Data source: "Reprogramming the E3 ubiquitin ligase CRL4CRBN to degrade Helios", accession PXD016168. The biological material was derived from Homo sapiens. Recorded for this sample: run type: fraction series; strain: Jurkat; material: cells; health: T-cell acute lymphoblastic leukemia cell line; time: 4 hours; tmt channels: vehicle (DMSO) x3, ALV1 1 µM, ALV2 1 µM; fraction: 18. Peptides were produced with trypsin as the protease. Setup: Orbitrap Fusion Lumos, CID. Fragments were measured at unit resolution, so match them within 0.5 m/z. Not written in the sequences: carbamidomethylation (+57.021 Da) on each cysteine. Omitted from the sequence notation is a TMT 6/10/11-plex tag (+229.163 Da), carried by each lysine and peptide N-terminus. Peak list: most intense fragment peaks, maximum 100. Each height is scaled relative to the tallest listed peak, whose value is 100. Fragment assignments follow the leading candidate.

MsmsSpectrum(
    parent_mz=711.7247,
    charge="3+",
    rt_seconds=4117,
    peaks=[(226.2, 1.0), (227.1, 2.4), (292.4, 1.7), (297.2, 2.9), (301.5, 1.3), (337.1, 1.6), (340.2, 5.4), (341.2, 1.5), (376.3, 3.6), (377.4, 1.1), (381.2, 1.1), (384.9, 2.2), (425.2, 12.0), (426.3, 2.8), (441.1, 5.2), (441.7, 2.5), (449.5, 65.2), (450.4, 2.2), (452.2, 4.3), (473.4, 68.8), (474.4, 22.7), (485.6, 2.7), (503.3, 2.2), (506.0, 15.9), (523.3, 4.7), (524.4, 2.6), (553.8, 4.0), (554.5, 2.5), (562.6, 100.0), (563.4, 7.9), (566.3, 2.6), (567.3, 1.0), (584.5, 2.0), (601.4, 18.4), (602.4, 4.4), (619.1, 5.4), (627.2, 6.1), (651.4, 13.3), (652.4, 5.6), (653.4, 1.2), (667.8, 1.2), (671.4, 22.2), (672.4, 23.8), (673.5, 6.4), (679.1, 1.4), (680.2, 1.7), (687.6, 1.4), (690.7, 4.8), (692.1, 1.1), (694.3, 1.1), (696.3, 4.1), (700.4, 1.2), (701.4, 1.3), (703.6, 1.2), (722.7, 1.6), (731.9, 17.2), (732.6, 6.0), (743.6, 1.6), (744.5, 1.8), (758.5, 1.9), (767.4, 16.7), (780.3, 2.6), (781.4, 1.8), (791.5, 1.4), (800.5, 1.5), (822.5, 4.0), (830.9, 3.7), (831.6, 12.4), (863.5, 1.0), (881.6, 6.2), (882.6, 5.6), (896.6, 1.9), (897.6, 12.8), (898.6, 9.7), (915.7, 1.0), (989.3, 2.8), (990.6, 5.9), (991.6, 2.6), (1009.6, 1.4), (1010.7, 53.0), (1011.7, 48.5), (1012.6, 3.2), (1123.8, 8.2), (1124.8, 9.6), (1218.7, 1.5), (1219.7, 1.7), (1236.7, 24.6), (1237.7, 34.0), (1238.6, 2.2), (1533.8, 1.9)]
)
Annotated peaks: y1+ at 376.3; y1+ iso1 at 377.4; y7++ at 449.5; y2+ at 473.4; y2+ iso1 at 474.4; b3+ at 503.3; b8++ at 506.0; y9++ at 562.6; y3+ at 601.4; y3+ iso1 at 602.4; y10++ at 627.2; b5+ at 671.4; y4+ at 672.4; y4+ iso1 at 673.5; y13++ or b14++ at 767.4; b15++ at 830.9; b7+ at 881.6; y7+ at 897.6; b8+ at 1010.7; y9+ at 1123.8; b10+ at 1236.7
First choice: EGSPAPLEPEPGAAQPK
Estimated confidence: 99%
Mods: only the fixed ones; Mass error: +0.2 ppm; Explained intensity: 61%; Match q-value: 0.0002; From protein: Forkhead box protein K2 (FOXK2, Q01167); Position in protein: 396-412